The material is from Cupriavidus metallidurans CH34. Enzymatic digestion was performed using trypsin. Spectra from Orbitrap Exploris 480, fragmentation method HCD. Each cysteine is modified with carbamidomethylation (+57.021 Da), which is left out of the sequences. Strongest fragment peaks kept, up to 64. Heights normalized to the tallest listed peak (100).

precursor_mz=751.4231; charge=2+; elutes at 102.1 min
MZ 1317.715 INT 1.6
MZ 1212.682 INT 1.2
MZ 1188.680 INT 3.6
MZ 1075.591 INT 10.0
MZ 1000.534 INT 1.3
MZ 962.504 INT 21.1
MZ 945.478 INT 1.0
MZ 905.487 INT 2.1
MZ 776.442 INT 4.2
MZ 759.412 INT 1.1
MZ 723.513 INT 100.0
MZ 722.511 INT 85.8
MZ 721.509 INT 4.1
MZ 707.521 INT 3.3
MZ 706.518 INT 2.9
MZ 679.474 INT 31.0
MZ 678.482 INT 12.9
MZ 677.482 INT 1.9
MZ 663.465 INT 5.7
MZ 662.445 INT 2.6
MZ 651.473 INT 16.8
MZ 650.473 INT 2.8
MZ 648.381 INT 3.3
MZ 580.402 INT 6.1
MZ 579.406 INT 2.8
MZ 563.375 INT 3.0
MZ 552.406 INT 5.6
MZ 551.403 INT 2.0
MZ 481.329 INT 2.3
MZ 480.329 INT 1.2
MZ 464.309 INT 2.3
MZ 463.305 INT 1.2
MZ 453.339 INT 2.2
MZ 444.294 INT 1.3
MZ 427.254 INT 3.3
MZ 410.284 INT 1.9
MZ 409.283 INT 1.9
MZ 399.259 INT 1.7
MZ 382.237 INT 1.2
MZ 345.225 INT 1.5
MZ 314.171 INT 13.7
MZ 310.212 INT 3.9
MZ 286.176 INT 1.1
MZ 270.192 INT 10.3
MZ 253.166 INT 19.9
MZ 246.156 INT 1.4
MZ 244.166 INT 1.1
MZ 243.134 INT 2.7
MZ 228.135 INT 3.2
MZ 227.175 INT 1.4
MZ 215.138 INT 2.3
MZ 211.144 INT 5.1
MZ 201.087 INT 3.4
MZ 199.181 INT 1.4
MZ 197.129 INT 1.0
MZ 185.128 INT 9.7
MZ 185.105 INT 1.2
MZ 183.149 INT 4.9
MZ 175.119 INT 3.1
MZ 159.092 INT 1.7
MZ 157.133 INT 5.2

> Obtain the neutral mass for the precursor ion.
The m/z less the proton mass (1.00728), all multiplied by 2, is 1500.832 Da.

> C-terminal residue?
R, arginine.

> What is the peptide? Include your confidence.
IAELLGEQGFVVAR
Estimated confidence: 99%
Other candidates: -

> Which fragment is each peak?
ion	m/z
a2	157.133
y1	175.119
b2	185.128
y2	246.156
a3	286.176
b3	314.171
y3	345.225
a4	399.259
b4	427.254
y4	444.294
y6	648.381
y7-17	759.412
y7	776.442
y8	905.487
y9-17	945.478
y9	962.504
y10	1075.591
y11	1188.680
y12	1317.715

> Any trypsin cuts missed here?
None.

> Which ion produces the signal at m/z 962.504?
At m/z 962.504 the ion is y9, which denotes the last 9 residues (GEQGFVVAR), charge 1+.

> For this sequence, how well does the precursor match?
Calc. m/z 751.4223, error +1.1 ppm.

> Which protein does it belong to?
RNA polymerase sigma-54 factor (rpoN, Q1LRN7), residues 458 to 471.